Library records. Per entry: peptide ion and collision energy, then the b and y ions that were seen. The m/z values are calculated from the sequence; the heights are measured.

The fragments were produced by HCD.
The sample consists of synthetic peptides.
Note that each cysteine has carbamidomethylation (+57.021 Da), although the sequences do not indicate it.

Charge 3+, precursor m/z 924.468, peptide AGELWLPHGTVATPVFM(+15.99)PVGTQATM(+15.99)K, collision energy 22
    129.07 <1> b2
    147.11 <2> y1
    258.11 <4> b3
    294.15 <3> y2
    371.19 <4> b4
    395.20 <4> y3
    466.23 <4> y4
    474.74 <33> y9(2+)
    548.26 <15> y10(2+)
    557.27 <7> b5
    581.31 <1> b11(2+)
    594.29 <2> y5
    616.82 <4> b12(2+)
    621.80 <26> y11(2+)
    667.35 <13> b13(2+)
    670.36 <10> b6
    695.34 <4> y6
    715.88 <6> b14(2+)
    719.86 <59> y13(2+)
    752.36 <18> y7
    765.41 <18> b15(2+)
    770.38 <8> y14(2+)
    805.90 <2> y15(2+)
    838.94 <21> b16(2+)
    851.43 <4> y8
    855.43 <1> y16(2+)
    904.47 <8> b8
    912.46 <49> b17(2+)
    948.48 <100> y9
    960.99 <1> b18(2+)
    1003.00 <1> y19(2+)
    1010.52 <5> b19(2+)
    1039.03 <1> b20(2+)
    1051.52 <10> y20(2+)
    1062.54 <1> b10
    1089.56 <1> b21(2+)
    1095.52 <16> y10
    1108.07 <5> y21(2+)
    1153.59 <1> b22(2+)
    1161.61 <4> b11
    1189.10 <1> b23(2+)
    1201.11 <5> y22(2+)
    1232.64 <8> b12
    1242.59 <12> y11
    1257.65 <1> y23(2+)
    1313.15 <1> b25(2+)
    1333.69 <28> b13
    1341.65 <1> y12
    1438.71 <6> y13
    1529.81 <14> b15
    1539.75 <1> y14
    1676.88 <4> b16
    1823.91 <4> b17

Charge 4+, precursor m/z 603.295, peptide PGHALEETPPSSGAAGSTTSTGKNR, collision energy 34
    155.08 <3> b2
    175.12 <4> y1
    237.64 <1> y4(2+)
    238.63 <1> b5(2+)
    288.17 <3> y5(2+)
    289.16 <5> y2
    292.14 <9> b3
    303.16 <4> b6(2+)
    331.68 <5> y6(2+)
    363.18 <21> b4
    367.68 <9> b7(2+)
    382.21 <6> y7(2+)
    384.20 <1> y12(3+)
    417.26 <2> y3
    418.20 <10> b8(2+)
    432.73 <4> y8(2+)
    466.73 <6> b9(2+)
    474.28 <11> y4
    476.26 <17> b5
    493.58 <12> y16(3+)
    504.76 <11> y10(2+)
    515.25 <1> b10(2+)
    525.93 <100> y17(3+)
    540.28 <11> y11(2+)
    559.61 <2> y18(3+)
    575.33 <11> y5
    575.79 <5> y12(2+)
    604.30 <14> y13(2+)
    605.30 <14> b6
    647.82 <14> y14(2+)
    662.36 <18> y6
    691.34 <16> y15(2+)
    707.01 <1> y22(3+)
    734.35 <13> b7
    739.86 <54> y16(2+)
    763.41 <14> y7
    788.39 <29> y17(2+)
    835.39 <22> b8
    864.45 <7> y8
    1008.51 <10> y10
    1079.54 <6> y11
    1150.58 <1> y12
    1207.60 <1> y13
    1294.63 <2> y14
    1381.67 <2> y15

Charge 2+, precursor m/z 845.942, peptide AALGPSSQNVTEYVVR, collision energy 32
    143.08 <10> b2
    175.12 <26> y1
    256.17 <10> b3
    274.19 <16> y2
    313.19 <12> b4
    373.26 <14> y3
    410.24 <3> b5
    536.32 <26> y4
    584.30 <3> b7
    665.36 <23> y5
    689.85 <79> y12(2+)
    718.36 <35> y13(2+)
    766.41 <100> y6
    774.90 <12> y14(2+)
    865.48 <40> y7
    925.47 <3> b10
    979.52 <74> y8
    1107.58 <49> y9
    1194.61 <47> y10
    1281.64 <35> y11
    1378.70 <58> y12
    1435.72 <40> y13

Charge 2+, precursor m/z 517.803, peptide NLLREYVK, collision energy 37
    147.11 <76> y1
    228.13 <18> b2
    246.18 <15> y2
    313.68 <3> b5(2+)
    341.22 <5> b3
    404.24 <4> y6(2+)
    409.24 <5> y3
    460.78 <12> y7(2+)
    497.32 <13> b4
    538.29 <3> y4
    626.36 <53> b5
    694.39 <14> y5
    789.43 <100> b6
    807.47 <55> y6
    888.49 <40> b7
    920.56 <17> y7

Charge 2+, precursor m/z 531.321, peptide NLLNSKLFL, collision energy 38
    132.10 <22> y1
    228.13 <100> b2
    279.17 <25> y2
    341.22 <44> b3
    392.25 <3> y3
    455.26 <2> b4
    520.35 <18> y4
    542.29 <5> b5
    607.38 <15> y5
    670.39 <2> b6
    721.42 <17> y6
    783.47 <10> b7
    834.51 <13> y7

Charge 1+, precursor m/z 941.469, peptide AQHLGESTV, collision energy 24
    337.16 <59> b3
    450.25 <74> b4
    507.27 <28> b5
    605.31 <21> y6
    636.31 <91> b6
    723.34 <52> b7
    742.37 <100> y7
    824.39 <49> b8

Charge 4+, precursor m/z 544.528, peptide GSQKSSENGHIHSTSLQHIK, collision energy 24
    145.06 <26> b2
    147.11 <48> y1
    260.20 <30> y2
    363.22 <21> y6(2+)
    397.26 <21> y3
    421.53 <28> b12(3+)
    434.24 <26> y11(3+)
    450.54 <68> b13(3+)
    457.26 <61> y8(2+)
    484.23 <57> b14(3+)
    491.26 <77> y13(3+)
    506.73 <18> b10(2+)
    513.24 <59> b15(3+)
    525.31 <49> y4
    525.79 <32> y9(2+)
    534.28 <22> y14(3+)
    563.29 <22> y15(3+)
    582.33 <20> y10(2+)
    592.30 <61> y16(3+)
    631.80 <59> b12(2+)
    635.00 <80> y17(3+)
    638.40 <23> y5
    639.31 <78> b18(3+)
    677.00 <83> b19(3+)
    679.37 <44> y12(2+)
    704.32 <33> b7
    725.43 <100> y6
    736.39 <45> y13(2+)
    825.90 <20> b16(2+)
    889.92 <38> b17(2+)

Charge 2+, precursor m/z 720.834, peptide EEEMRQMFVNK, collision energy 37
    147.11 <58> y1
    259.09 <15> b2
    261.16 <96> y2
    360.22 <19> y3
    388.14 <12> b3
    402.17 <11> b6(2+)
    467.69 <4> b7(2+)
    507.29 <10> y4
    638.33 <2> y5
    675.28 <32> b5
    766.39 <6> y6
    803.34 <39> b6
    934.38 <70> b7
    1081.44 <100> b8
    1180.51 <33> b9
    1182.58 <9> y9
    1294.56 <23> b10
    1311.62 <5> y10

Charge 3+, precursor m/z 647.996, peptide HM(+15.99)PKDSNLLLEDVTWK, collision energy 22
    147.11 <1> y1
    285.10 <1> b2
    333.19 <1> y2
    356.66 <1> b6(2+)
    413.68 <1> b7(2+)
    434.24 <1> y3
    445.73 <1> y7(2+)
    470.22 <2> b8(2+)
    526.76 <4> b9(2+)
    533.31 <1> y4
    583.31 <2> b10(2+)
    625.28 <1> b5
    648.34 <100> y5
    705.34 <1> b12(2+)
    754.87 <1> b13(2+)
    777.38 <2> y6
    805.40 <1> b14(2+)
    829.44 <2> y14(2+)
    890.46 <5> y7
    898.44 <1> b15(2+)
    902.96 <1> y15(2+)
    939.44 <1> b8
    1003.55 <2> y8
    1052.52 <1> b9